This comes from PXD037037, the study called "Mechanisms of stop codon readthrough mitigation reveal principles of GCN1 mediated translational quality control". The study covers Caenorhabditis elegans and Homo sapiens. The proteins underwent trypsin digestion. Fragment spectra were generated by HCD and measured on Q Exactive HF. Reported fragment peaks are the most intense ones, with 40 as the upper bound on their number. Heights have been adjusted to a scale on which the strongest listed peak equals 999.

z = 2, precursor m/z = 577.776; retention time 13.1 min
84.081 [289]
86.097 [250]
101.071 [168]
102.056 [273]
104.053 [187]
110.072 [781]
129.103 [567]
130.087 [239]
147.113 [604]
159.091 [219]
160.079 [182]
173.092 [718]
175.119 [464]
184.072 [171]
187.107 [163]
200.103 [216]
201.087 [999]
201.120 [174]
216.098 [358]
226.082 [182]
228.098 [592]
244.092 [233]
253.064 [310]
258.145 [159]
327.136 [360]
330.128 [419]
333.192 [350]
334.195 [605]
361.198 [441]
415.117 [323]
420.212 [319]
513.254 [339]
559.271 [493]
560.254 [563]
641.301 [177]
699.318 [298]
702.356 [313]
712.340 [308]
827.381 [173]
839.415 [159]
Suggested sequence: AEELAK[Carboxymethyl]QHGN
Chance of being right: 60%
Precursor neutral mass: 1153.537 Da
Ion assignments: imm. L/I at 86.10 | imm. Q at 101.07 | imm. E at 102.06 | imm. H at 110.07 | a2 at 173.09 | b2 at 201.09 | y3 at 327.14 | b3 at 330.13 | y5 at 641.30 | y6 at 712.34